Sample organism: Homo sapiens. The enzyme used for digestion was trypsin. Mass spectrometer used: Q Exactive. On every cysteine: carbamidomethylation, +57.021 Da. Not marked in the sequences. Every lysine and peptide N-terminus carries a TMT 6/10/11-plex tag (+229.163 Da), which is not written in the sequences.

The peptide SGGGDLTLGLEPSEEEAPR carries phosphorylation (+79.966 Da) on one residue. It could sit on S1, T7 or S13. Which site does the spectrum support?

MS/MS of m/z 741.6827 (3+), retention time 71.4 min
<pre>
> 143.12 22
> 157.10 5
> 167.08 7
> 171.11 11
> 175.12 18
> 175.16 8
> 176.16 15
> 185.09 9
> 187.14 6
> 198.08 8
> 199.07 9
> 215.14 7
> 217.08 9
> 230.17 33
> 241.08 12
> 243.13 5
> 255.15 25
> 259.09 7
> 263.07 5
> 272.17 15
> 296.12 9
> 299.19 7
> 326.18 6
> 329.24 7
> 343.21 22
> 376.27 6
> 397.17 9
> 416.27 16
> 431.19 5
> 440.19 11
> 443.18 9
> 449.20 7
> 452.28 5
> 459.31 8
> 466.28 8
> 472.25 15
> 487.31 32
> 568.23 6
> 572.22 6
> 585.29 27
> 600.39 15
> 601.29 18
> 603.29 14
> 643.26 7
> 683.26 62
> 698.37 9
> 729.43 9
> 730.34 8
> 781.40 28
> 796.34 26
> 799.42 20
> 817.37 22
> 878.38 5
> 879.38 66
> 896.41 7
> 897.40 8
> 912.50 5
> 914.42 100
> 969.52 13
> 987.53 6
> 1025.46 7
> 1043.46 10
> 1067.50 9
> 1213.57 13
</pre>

Putting the modification on S1 matches b1 at 397.17, b5 at 683.26 and b6 at 796.34; putting it on T7 does not. Compatible with b5 at 683.26, b6 at 796.34 and y8 at 914.42: S1. Not compatible: S13. S1 bears the modification, and the peptide is S[Phospho]GGGDLTLGLEPSEEEAPR.

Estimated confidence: 0.99
Assigned peaks:
175.12: y1 +R
272.17: y2 +P
343.21: y3 +A
472.25: y4 +E
601.29: y5 +E
730.34: y6 +E
817.37: y7 +S
914.42: y8 +P
1043.46: y9 +E
1213.57: y11 +GL
397.17: b1 +S[Phospho]
568.23: b4 +GGG
683.26: b5 +D
796.34: b6 +L
897.40: b7 +T
1067.50: b9 +LG
255.15: y2-NH3
326.18: y3-NH3
896.41: y8-H2O
449.20: y8-NH3(2+)
1025.46: y9-H2O
585.29: b5-H3PO4
698.37: b6-H3PO4
799.42: b7-H3PO4
879.38: b7-H2O
912.50: b8-H3PO4
969.52: b9-H3PO4
143.12: LG-CO internal
157.10: PS-CO internal
167.08: PS-H2O internal
171.11: LG internal
185.09: PS internal
187.14: LT-CO internal
199.07: SE-H2O internal
215.14: LT internal
217.08: SE internal
241.08: EE-H2O internal
243.13: LE internal
259.09: EE internal
443.18: EPSE internal
572.22: PSEEE internal
643.26: PSEEEA internal
230.17: whole tag